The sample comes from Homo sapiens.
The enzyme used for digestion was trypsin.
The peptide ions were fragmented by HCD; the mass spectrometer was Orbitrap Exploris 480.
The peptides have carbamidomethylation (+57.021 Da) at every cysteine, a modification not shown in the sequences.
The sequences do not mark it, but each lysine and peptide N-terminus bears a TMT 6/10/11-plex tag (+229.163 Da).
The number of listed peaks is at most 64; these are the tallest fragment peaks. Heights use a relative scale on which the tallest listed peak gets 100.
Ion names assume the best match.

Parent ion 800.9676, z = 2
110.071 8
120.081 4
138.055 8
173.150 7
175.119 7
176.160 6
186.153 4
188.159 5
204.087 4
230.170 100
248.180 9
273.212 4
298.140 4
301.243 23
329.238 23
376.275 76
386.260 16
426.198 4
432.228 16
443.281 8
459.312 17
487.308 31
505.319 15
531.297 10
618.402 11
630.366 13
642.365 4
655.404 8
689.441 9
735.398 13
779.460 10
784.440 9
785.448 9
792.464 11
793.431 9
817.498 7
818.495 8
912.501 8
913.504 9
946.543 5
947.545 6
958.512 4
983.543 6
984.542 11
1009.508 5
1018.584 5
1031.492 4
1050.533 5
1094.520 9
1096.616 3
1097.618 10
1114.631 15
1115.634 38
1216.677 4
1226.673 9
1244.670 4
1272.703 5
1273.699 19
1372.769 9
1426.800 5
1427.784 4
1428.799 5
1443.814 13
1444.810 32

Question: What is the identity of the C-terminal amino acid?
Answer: Lysine, i.e. K.

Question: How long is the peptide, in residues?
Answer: Length: 11 residues.

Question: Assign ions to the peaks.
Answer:
y1	376.275
y2	505.319
y3	618.402
y4	689.441
y5	817.498
y6	946.543
y8	1114.631
y10	1272.703
b1	329.238
b2	386.260
b3	487.308
b5	655.404
b6	784.440
b7	912.501
b8	983.543
b9	1096.616
a1	301.243
a3	459.312
parent-NH3^2	792.464
internal PAE	298.140
internal PAEQ	426.198
tag ion	230.170
b6 13C	785.448
b7 13C	913.504

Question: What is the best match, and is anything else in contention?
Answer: VGTPAEQALEK, 0.99